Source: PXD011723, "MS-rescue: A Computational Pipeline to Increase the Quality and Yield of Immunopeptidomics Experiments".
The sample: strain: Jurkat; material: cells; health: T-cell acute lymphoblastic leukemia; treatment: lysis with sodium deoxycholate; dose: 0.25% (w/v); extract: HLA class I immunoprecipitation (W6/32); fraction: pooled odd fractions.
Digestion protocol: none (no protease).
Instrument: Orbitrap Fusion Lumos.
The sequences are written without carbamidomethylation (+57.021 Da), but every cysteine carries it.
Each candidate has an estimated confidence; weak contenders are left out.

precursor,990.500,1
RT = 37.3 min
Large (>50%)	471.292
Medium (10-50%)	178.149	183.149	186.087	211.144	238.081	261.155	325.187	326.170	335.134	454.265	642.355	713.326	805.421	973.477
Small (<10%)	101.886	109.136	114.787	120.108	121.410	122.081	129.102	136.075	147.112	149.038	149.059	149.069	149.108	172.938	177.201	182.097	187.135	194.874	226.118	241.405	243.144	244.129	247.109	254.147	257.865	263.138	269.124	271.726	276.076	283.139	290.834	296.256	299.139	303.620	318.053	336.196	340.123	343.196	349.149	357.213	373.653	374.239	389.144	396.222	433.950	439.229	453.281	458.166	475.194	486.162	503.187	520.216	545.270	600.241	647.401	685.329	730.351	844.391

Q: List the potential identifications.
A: GQYGNPLNK
Confidence in the match: firm
Other candidates: none found

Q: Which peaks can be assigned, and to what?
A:
y1 147.112
y2 261.155
y3 374.239
y4 471.292
y6 642.355
y7 805.421
b2 186.087
b3 349.149
b5 520.216
b7 730.351
b8 844.391
y1-H2O 129.102
y2-H2O 243.144
y4-H2O 453.281
y4-NH3 454.265
b4-NH3 389.144
b5-NH3 503.187
b6-NH3 600.241
b7-NH3 713.326
precursor-NH3 973.477
int PL-CO 183.149
int PL 211.144
int GNP 269.124
int NPL 325.187
int YGN 335.134
int NPLN 439.229
Y immonium 136.075

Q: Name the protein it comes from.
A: Disintegrin and metalloproteinase domain-containing protein 10 (ADAM10, O14672), residues 19 to 27.

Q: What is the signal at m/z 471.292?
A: m/z 471.292 is identified as y4, representing the last 4 residues (PLNK), charge 1+.

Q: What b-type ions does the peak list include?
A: b2, b3, b5, b7 and b8.

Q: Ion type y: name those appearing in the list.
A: y1, y2, y3, y4, y6 and y7.